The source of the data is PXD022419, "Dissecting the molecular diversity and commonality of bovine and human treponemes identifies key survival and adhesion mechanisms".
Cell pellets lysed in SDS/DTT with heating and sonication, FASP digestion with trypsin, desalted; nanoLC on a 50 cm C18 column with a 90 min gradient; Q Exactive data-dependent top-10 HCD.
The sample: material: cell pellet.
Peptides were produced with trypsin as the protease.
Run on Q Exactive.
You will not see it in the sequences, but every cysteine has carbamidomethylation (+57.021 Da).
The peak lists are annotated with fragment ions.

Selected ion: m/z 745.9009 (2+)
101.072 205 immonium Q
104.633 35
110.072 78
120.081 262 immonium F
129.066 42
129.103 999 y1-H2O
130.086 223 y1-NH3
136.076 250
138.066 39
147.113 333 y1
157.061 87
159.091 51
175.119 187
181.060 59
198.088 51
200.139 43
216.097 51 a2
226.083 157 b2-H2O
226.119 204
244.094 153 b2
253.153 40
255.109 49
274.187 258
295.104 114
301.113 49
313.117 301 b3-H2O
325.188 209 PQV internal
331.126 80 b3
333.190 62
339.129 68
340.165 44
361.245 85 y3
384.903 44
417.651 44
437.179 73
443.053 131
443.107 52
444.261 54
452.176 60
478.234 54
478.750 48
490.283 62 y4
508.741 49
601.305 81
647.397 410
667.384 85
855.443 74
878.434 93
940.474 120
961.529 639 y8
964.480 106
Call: ENSAKPQVFETIK
Probability: 0.99
Precursor error: +6.4 ppm; Precursor neutral mass: 1489.787 Da; Residues the ladder does not order: E1-N2, A4-K5, P6-F9, T11-I12